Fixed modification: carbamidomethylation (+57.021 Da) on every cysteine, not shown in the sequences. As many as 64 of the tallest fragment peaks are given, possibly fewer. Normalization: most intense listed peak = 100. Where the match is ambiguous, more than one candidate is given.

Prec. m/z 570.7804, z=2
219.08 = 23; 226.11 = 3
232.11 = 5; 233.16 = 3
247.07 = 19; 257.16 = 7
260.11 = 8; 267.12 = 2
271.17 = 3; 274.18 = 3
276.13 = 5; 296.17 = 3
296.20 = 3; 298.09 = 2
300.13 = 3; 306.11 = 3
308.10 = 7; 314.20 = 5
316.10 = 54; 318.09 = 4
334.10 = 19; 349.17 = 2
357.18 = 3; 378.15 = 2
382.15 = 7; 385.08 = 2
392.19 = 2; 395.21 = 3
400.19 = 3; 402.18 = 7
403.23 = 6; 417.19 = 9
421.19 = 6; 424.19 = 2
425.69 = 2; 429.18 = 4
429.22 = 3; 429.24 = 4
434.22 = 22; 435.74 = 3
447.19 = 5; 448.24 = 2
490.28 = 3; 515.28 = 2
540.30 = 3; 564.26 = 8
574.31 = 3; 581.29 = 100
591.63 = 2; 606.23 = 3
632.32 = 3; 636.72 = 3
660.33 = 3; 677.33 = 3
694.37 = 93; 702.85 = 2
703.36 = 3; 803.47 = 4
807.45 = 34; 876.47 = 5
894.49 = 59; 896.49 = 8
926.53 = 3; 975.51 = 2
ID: DMSLLFCVR
Posterior probability: 99%
PTMs: only the fixed ones | Chemical formula: C49H81N13O14S2 | Precursor mass error: -0.4 ppm | Matched intensity: 77% | Species: Arabidopsis thaliana | Stretches of unproven order: D1-M2, V8-R9
Ions assigned:
a2 219.08
b2 247.07
y2-NH3 257.16
y2 274.18
a3 306.11
internal FC 308.10
internal SLL 314.20
b3-H2O 316.10
b3 334.10
y3-NH3 417.19
internal LFC 421.19
b4-H2O 429.18
y3 434.22
b4 447.19
y4-NH3 564.26
y4 581.29
y5 694.37
y6 807.45
y7-H2O 876.47
y7 894.49

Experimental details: Species of origin: Arabidopsis thaliana. Sample conditions: extract: IgG bead affinity purification, in-gel tryptic digest. The protease used was trypsin. Run on maXis.